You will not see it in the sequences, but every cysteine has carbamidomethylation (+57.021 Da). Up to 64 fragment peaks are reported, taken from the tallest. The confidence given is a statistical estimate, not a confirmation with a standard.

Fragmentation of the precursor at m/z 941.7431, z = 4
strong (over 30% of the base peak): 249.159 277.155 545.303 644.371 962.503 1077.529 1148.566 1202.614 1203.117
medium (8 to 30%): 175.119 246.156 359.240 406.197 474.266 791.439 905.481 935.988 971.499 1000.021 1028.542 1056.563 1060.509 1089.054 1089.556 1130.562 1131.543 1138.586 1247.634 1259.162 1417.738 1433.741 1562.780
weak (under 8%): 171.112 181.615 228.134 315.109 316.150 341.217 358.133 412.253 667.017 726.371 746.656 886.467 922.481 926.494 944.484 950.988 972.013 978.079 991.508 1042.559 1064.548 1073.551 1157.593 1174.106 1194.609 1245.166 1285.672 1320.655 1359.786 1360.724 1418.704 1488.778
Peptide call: LYEPDAGGRIFTIEKNIGMAVAGLVADGNFVADIAR - 99%
Molecular formula: C168H267N45O51S
Precursor error: +0.8 ppm
Matched intensity: 85%
Bonds covered: 21 of 35
Species: Drosophila melanogaster
Residues the ladder does not order: L1-Y2, P4-T12, K15-A20
Matched peaks: 171.112: internal-IG, 175.119: y_1, 228.134: internal-NI, 246.156: y_2, 249.159: a_2, 277.155: b_2, 341.217: internal-VAGL, 358.133: internal-ADGN, 359.240: y_3, 406.197: b_3, 474.266: y_4, 545.303: y_5, 644.371: y_6, 726.371: b_20^3+, 791.439: y_7, 886.467: y_18-18^2+, 905.481: y_8, 944.484: y_9-18, 950.988: b_17-17^2+, 962.503: y_9, 972.013: y_20-17^2+, 1028.542: y_21-18^2+, 1060.509: y_10-17, 1077.529: y_10, 1089.054: b_20^2+, 1089.556: b_20^2+ isotope, 1130.562: y_11-18, 1131.543: y_11-17, 1138.586: b_21^2+, 1148.566: y_11, 1157.593: y_23-17^2+, 1174.106: b_22^2+, 1202.614: b_23^2+, 1203.117: b_23^2+ isotope, 1247.634: y_12, 1259.162: b_24^2+, 1320.655: b_12, 1360.724: y_13, 1417.738: y_14, 1433.741: b_13, 1488.778: y_15, 1562.780: b_14

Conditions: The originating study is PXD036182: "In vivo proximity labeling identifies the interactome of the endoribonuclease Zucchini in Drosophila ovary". Sample: Drosophila melanogaster. Sample conditions: material: ovary; extract: streptavidin-enriched biotinylated peptides. The sample was digested using trypsin. For these measurements the instrument was Orbitrap Eclipse and fragmentation was done by HCD.